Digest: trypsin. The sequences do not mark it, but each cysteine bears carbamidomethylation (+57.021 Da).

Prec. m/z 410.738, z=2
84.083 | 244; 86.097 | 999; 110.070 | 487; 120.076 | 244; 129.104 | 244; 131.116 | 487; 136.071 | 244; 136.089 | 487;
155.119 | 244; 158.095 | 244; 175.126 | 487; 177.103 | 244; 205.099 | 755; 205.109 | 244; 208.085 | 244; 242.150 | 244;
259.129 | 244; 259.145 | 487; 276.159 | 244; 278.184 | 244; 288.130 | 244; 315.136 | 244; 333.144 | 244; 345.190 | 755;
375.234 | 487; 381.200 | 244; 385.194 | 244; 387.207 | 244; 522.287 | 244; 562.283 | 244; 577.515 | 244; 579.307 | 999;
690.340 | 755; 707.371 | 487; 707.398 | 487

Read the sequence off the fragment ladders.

Neutral precursor mass: 819.461 Da, from m/z 410.738 at charge 2+.

y ions: C-terminus first, starting mass water plus a proton (19.018):
y1 175.126: +156.108 = R
y2 276.159: +101.033 = T
y3 375.234: +99.075 = V
y4 522.287: +147.053 = F
y5 579.307: +57.020 = G
y6 707.371: +128.064 = Q
Beyond the last y ion, up to the whole peptide (MH+): 113.10 = L/I

Match: IQGFVTR, calculated mass 819.460 Da. Note that the steps do not separate L from I.

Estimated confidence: 99%
Explained peaks: 175.13 [y1+], 276.16 [y2+], 375.23 [y3+], 522.29 [y4+], 579.31 [y5+], 707.37 [y6+], 242.15 [b2+], 158.10 [y1-NH3+], 259.15 [y2-NH3+], 562.28 [y5-NH3+], 690.34 [y6-NH3+], 345.19 [y6-H2O++], 86.10 [immonium L/I], 120.08 [immonium F]